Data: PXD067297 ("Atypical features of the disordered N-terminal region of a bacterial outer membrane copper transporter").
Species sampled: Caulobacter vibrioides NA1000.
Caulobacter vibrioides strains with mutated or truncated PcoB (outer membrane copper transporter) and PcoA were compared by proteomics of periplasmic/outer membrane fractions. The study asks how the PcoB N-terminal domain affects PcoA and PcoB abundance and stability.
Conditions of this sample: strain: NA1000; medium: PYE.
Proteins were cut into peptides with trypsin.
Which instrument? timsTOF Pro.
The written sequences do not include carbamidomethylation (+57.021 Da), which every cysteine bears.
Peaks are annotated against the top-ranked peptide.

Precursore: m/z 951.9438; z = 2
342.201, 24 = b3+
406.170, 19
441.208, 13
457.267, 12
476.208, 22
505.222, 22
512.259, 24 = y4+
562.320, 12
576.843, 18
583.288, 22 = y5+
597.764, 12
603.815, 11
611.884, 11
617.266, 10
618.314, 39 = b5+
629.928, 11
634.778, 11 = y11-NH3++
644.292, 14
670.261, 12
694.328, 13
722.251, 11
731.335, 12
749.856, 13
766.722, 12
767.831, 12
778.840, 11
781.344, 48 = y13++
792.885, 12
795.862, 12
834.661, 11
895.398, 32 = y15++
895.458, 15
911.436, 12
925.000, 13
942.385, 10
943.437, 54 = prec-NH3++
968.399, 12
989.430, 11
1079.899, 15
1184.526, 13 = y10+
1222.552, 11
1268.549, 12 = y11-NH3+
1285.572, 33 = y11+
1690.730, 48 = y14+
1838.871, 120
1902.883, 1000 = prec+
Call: IVEFETNDDEKAM(+15.99)FAK
How sure: probable
PTMs: oxidation on M13 | Molecular formula: C83H127N19O30S | Mass error: +0.7 ppm | Bond coverage: 7 of 15